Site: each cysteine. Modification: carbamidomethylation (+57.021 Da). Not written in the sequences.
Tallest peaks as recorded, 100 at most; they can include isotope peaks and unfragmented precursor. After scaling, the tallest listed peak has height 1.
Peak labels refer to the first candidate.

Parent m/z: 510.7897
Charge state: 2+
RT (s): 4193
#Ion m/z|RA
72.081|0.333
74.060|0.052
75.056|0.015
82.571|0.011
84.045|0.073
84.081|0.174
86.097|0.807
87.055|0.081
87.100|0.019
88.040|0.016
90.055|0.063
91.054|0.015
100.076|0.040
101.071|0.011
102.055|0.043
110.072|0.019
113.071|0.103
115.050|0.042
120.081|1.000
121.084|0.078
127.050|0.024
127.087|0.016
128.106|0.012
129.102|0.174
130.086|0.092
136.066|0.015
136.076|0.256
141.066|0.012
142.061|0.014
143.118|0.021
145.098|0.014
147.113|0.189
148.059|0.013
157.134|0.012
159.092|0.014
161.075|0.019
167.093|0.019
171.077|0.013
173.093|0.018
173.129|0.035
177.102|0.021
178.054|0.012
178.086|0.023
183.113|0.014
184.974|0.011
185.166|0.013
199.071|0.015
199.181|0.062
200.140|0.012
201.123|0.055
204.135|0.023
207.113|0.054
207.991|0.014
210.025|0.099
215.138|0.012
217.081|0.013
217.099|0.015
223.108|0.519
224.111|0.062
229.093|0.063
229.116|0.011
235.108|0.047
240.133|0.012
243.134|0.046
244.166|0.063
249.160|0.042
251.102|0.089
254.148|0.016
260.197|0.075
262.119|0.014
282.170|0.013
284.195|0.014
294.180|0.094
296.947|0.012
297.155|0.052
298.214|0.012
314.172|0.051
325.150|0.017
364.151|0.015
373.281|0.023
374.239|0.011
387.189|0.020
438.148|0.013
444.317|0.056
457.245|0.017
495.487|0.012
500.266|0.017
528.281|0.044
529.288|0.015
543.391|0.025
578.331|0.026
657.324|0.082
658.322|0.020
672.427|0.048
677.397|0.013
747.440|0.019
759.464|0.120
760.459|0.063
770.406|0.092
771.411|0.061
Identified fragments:
| m/z | ion |
|---|---|
| 147.113 | y1 +K |
| 260.197 | y2 +L |
| 373.281 | y3 +L |
| 444.317 | y4 +A |
| 543.391 | y5 +V |
| 672.427 | y6 +E |
| 759.464 | y7 +S |
| 115.050 | b2 +GG |
| 262.119 | b3 +F |
| 129.102 | y1-H2O |
| 130.086 | y1-NH3 |
| 87.055 | a2 |
| 199.071 | int. SE-H2O |
| 207.113 | int. FS-CO |
| 217.081 | int. SE |
| 217.099 | int. FS-H2O |
| 235.108 | int. FS |
| 284.195 | int. VAL |
| 298.214 | int. ALL |
| 364.151 | int. FSE |
| 387.189 | int. SEVA |
| 72.081 | imm(V) |
| 84.045 | imm(E-H2O) |
| 84.081 | imm(K-NH3) |
| 86.097 | imm(L/I) |
| 102.055 | imm(E) |
| 120.081 | imm(F) |
| 87.100 | imm(L/I) M+1 |
| 121.084 | imm(F) M+1 |
Peptide: GGFSEVALLK
Confidence: 0.99
Modified residues: none
Monoisotopic mass: 1019.5651 Da
Mass error: -0.3 ppm
Bond coverage: 8 of 9
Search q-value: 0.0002
Probable co-eluting peptide: SYIEAYFK/2 at m/z 510.76, with b2 251.102, y2 294.180, y3 457.245, y4 528.281, y5 657.324, y6 770.406

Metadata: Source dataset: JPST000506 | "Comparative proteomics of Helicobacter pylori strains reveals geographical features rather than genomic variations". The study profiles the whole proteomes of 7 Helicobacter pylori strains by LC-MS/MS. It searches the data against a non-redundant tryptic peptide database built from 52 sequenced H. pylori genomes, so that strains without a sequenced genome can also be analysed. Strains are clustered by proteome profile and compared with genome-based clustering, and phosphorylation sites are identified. Experimental condition: organism: Helicobacter pylori. Cleaved with trypsin.